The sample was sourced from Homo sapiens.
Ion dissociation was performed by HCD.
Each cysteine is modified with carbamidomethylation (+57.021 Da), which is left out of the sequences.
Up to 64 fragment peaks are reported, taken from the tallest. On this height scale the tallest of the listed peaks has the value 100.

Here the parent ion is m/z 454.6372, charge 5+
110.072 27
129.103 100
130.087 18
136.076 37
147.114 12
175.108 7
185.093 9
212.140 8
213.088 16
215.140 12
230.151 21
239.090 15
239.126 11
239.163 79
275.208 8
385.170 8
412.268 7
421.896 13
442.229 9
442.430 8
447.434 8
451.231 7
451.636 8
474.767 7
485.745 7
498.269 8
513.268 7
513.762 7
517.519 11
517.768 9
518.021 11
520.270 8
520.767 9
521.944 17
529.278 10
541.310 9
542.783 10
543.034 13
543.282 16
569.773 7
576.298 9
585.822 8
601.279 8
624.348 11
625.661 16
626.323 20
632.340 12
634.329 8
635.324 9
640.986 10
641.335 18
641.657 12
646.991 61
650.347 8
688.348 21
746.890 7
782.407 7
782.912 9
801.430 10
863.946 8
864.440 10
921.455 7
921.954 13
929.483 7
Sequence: TTKPDYAGHQLQQIM[+15.9949]EHKK
Confidence in the match: 0.99
Elemental formula: C98H157N29O31S
Precursor error: +7.7 ppm
Matched intensity: 61%
Bond coverage: 14 of 18
Organism: Homo sapiens
Measured neutral mass: 2268.150 Da
Peak labels:
129.10,y1-H2O
646.99,y16 3+
136.08,immonium Y
110.07,immonium H
230.15,int(TK)
688.35,y5
641.34,y10-NH3 2+
130.09,y1-NH3
521.94,y13 3+
543.28,b5
213.09,int(PD)
921.95,y15 2+ 13C
147.11,y1
624.35,y5-CH4SO
801.43,y6
529.28,y8 2+
576.30,y14 3+
541.31,y4
442.23,int(TKPD)
782.91,y13 2+ 13C
185.09,b2-H2O
520.77,y8-NH3 2+
275.21,y2
498.27,y12 3+
520.27,y8-H2O 2+
863.95,y14 2+
212.14,int(TK-H2O)
585.82,y9 2+
921.46,y15 2+
782.41,y13 2+
746.89,y12 2+
412.27,y3
929.48,y7
451.23,p-NH3 5+
175.11,a2